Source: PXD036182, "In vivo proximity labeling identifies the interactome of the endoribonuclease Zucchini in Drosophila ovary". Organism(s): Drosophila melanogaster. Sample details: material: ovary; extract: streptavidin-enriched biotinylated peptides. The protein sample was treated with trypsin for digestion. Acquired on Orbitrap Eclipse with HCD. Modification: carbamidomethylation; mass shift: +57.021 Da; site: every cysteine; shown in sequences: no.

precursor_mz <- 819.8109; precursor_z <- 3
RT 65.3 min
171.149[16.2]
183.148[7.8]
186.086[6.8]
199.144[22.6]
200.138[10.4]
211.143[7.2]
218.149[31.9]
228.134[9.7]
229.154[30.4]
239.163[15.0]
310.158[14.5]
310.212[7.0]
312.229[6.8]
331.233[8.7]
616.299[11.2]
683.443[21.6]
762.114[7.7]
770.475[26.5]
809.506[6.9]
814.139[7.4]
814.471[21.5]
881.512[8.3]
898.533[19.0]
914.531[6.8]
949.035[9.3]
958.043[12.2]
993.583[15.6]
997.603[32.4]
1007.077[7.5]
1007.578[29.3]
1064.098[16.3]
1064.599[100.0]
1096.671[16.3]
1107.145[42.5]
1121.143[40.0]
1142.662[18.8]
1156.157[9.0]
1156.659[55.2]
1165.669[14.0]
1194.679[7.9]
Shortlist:
- SAPARIVIVASELYRLSSVNLAK (confidence 60%)
Interpreted peaks:
171.149[16.2] = ?
183.148[7.8] = ?
186.086[6.8] = ?
199.144[22.6] = ?
200.138[10.4] = y2-H2O+
211.143[7.2] = ?
218.149[31.9] = y2+
228.134[9.7] = a3+
229.154[30.4] = ?
239.163[15.0] = ?
310.158[14.5] = ?
310.212[7.0] = ?
312.229[6.8] = ?
331.233[8.7] = y3+
616.299[11.2] = ?
683.443[21.6] = ?
762.114[7.7] = ?
770.475[26.5] = ?
809.506[6.9] = ?
814.139[7.4] = p-NH3+++
814.471[21.5] = y8-NH3+
881.512[8.3] = ?
898.533[19.0] = ?
914.531[6.8] = ?
949.035[9.3] = b18-NH3++
958.043[12.2] = ?
993.583[15.6] = ?
997.603[32.4] = ?
1007.077[7.5] = b19++
1007.578[29.3] = ?
1064.098[16.3] = b20++
1064.599[100.0] = ?
1096.671[16.3] = ?
1107.145[42.5] = ?
1121.143[40.0] = ?
1142.662[18.8] = ?
1156.157[9.0] = b22++
1156.659[55.2] = ?
1165.669[14.0] = ?
1194.679[7.9] = b12+